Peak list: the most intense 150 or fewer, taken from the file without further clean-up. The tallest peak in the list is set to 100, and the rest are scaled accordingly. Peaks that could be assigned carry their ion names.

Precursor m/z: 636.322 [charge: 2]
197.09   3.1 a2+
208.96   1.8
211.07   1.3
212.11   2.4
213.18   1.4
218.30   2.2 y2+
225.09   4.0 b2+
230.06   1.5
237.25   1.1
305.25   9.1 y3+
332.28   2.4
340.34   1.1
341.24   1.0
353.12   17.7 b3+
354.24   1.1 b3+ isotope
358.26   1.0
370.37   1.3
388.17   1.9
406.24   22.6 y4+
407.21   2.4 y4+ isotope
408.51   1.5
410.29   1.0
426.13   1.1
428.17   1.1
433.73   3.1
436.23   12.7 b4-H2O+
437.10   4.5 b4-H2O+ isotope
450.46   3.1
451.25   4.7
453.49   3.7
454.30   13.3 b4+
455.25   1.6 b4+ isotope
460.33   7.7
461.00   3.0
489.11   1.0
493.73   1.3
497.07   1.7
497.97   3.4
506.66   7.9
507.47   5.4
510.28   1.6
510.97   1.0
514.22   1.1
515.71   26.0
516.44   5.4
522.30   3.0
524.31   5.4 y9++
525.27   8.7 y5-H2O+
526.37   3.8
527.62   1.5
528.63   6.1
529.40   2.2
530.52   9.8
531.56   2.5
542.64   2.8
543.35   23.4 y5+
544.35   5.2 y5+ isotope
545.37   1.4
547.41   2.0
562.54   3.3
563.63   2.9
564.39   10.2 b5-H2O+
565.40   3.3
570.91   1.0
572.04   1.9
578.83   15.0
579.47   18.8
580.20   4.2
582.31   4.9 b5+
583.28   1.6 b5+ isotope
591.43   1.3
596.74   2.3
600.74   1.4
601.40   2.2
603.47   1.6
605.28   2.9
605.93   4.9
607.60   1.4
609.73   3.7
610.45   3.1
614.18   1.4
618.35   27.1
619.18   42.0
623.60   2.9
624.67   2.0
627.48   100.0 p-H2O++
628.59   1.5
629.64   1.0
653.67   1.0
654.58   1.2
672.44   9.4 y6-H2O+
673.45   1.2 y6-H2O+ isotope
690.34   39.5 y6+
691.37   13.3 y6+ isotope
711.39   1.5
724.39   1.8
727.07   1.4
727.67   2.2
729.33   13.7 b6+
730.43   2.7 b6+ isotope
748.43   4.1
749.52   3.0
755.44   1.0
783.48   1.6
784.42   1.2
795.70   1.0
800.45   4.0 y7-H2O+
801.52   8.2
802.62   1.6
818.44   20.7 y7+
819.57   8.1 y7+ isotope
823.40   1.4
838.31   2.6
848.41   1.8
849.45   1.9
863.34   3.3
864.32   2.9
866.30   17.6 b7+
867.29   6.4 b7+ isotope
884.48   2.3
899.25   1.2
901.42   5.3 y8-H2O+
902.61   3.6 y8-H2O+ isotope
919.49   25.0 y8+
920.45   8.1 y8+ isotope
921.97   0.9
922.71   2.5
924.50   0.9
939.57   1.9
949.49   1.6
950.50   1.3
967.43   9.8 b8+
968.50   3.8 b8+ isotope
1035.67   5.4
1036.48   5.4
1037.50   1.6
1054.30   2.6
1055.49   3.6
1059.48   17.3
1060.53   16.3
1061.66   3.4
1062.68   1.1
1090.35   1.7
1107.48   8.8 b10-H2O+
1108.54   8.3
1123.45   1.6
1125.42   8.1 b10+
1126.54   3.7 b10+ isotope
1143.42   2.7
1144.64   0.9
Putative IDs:
- [Gln->pyro-Glu]-QIQTQFHTSAK | 99%
PTMs: cyclisation to pyroglutamate on the N-terminus
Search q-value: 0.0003
Neutral mass: 1270.629 Da
Residues the ladder does not order: Q1-I2

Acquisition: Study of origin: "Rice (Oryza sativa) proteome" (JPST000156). The sample is from Oryza sativa. Sample conditions: material: undifferentiated cultured cells; extract: tryptic digest. The enzyme used for digestion was trypsin. For these measurements the instrument was LTQ Orbitrap. Low-resolution MS/MS; allow 0.5 m/z on fragment masses.